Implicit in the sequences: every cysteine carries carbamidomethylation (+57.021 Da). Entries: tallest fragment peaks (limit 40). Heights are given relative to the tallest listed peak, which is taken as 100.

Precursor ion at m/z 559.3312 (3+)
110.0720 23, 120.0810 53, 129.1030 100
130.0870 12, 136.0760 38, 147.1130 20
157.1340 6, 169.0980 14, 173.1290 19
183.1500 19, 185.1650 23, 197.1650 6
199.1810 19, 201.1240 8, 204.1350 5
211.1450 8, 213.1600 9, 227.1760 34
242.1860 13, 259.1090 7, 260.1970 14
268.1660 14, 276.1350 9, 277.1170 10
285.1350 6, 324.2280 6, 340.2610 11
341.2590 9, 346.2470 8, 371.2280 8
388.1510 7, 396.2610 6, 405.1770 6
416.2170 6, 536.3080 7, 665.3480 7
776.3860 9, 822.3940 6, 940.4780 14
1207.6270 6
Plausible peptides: {"KVLKPAVFQEFELK": "99%"}
Mods: none; Theoretical neutral mass: 1674.9709 Da; Error: +0.5 ppm; Explained intensity: 52%; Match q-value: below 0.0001; Observed mass: 1674.972 Da; Residues the ladder does not order: K1-L3, P5-V7, F8-Q9, F11-E12
Fragment assignments: immonium F 120.0810, y1-H2O+ 129.1030, y1-NH3+ 130.0870, y1+ 147.1130, b2-NH3+ 211.1450, y2-H2O+ 242.1860, y2+ 260.1970, internal-PAV 268.1660, b3-NH3+ 324.2280, b3+ 341.2590, y3-H2O+ 371.2280, internal-KPAV 396.2610, internal-FQE 405.1770, y4+ 536.3080, y5+ 665.3480, y6-NH3+ 776.3860, y7+ 940.4780, y10+ 1207.6270

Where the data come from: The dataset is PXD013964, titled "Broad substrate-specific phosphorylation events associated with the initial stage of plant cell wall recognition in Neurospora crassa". Taxon: Neurospora crassa. Conditions of this sample: strain: FGSC 2489; genotype: wild type; medium: Vogel's salts, pre-grown on 2% sucrose; treatment: D-xylose; dose: 2 mM; time: 2 minute. Protein digestion was performed with trypsin. Measured on Q Exactive.